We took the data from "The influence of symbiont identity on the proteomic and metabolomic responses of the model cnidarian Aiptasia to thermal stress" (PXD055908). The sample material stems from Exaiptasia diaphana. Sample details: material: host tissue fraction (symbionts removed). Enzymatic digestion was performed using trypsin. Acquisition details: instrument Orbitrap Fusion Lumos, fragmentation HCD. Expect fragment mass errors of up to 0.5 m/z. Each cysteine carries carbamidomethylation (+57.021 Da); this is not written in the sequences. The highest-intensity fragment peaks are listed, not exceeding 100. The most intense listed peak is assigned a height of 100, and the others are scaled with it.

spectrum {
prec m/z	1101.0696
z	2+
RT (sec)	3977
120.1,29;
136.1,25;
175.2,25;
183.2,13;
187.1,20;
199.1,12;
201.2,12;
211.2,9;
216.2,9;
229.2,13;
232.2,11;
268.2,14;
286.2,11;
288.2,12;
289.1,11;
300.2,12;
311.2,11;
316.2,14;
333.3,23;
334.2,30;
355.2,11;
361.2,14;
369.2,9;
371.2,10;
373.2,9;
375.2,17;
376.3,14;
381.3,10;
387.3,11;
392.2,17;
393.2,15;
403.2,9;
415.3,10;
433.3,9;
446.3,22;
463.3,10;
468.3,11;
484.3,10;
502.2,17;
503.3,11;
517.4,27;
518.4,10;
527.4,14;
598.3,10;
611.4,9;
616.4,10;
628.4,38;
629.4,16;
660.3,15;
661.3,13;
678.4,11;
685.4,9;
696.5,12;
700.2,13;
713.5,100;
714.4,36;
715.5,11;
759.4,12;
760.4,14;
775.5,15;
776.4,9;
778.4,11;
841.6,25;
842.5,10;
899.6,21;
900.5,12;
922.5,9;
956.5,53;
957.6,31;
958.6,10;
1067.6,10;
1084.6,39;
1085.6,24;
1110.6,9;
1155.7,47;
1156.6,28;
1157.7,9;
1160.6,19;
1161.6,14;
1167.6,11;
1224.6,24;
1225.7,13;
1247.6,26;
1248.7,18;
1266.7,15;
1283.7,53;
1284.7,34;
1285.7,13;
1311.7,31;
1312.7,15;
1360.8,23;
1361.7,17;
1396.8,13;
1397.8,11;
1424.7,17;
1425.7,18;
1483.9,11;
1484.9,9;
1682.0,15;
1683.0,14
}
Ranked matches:
* EGFVSPTSIQAQGWPVALTGR | very high, 99%
PTMs: none
Chemical formula: C99H153N27O30
Intensity explained: 49%
Bond coverage: 18 of 20
Precursor neutral mass: 2200.125 Da
Assigned peaks:
713.5 → y7
956.5 → y9
1283.7 → y12
1155.7 → y11
1084.6 → y10
714.4 → y7 M+1
1284.7 → y12 M+1
957.6 → y9 M+1
334.2 → b3
120.1 → F immonium
1156.6 → y11 M+1
517.4 → y5
841.6 → y16^2
175.2 → y1
1085.6 → y10 M+1
333.3 → y3
446.3 → y4
899.6 → y8
187.1 → b2
502.2 → b5-18
1682.0 → y16
1266.7 → y12-17
1683.0 → y16 M+1
316.2 → b3-18 or y3-17
1396.8 → y13
696.5 → y7-17
1397.8 → y13 M+1
232.2 → y2
1483.9 → y14
518.4 → y5 M+1
616.4 → y6
415.3 → b4-18
1067.6 → y10-17
433.3 → b4
1484.9 → y14 M+1